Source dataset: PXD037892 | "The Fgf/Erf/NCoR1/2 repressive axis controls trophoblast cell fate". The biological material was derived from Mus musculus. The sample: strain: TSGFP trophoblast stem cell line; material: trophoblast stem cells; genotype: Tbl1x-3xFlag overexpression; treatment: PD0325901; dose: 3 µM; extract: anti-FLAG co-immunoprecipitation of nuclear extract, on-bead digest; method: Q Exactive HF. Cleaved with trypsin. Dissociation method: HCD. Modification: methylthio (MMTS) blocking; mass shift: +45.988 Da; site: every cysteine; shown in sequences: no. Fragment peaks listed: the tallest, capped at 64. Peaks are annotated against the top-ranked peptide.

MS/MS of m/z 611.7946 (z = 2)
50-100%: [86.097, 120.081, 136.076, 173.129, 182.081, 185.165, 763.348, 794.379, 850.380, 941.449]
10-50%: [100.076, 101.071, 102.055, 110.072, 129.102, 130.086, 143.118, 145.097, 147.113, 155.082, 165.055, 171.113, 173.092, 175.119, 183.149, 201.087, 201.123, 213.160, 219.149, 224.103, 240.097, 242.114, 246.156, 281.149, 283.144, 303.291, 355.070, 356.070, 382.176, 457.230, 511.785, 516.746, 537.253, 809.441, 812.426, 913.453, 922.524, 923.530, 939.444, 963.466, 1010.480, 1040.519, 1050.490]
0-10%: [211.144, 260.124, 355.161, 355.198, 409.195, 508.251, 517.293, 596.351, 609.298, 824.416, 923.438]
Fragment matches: imm L/I at 86.097, imm Q at 101.071, imm E at 102.055, y1-H2O at 129.102, y1-NH3 at 130.086, a2 at 145.097, y1 at 147.113, b2-H2O at 155.082, b2 at 173.092, b3-H2O at 242.114, b3 at 260.124, PEQ internal at 355.161, b4-H2O at 355.198, y6(2+) at 382.176, y3 at 409.195, y9-H2O(2+) at 516.746, y4 at 537.253, y6 at 763.348, y7 at 850.380, y8 at 963.466, y9 at 1050.490
Interpretation: ATSISPEQCIK
Probability correct: 99%
Other candidates: -
PTMs: only the fixed ones; Bonds covered: 7 of 10; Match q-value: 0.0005; Source protein: CLIP-associating protein 2 (Clasp2, Q8BRT1); Protein positions: 1163-1173; Precursor neutral mass: 1221.575 Da